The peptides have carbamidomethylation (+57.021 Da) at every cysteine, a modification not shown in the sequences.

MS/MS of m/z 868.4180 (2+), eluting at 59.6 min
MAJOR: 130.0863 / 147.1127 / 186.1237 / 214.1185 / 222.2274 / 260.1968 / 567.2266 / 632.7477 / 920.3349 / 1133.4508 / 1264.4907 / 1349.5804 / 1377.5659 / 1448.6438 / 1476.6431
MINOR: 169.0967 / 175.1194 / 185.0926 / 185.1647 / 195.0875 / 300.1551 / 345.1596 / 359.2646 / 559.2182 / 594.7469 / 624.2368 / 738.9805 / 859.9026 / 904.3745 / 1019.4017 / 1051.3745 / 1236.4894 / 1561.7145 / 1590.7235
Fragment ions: y1 +K (147.1127); y2 +L (260.1968); y3 +V (359.2646); b2 +NV (214.1185); b3 +M (345.1596); b7 (904.3745); b8 +D (1019.4017); b9 +N (1133.4508); b9^2+ (567.2266); b10 +M (1264.4907); b10^2+ (632.7477); b11 +I (1377.5659); b12 +V (1476.6431); y1-17 (130.0863); b10-17^2+ (624.2368); a2 (186.1237); a10 (1236.4894); a11 (1349.5804); a12 (1448.6438); prec-17^2+ (859.9026)
Top hit: NVMENCRDNMIVLK (0.99)
Modifications: only the fixed ones; Formula: C70H122N22O23S3; Monoisotopic mass: 1734.8215 Da; Matched intensity: 72%; Measured neutral mass: 1734.821 Da

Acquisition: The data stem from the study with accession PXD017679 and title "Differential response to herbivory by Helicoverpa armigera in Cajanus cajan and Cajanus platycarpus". Sampled organism(s): Cajanus cajan. Experimental condition: material: leaf. Digestion of the proteins employed trypsin. Instrument of acquisition: Q Exactive HF.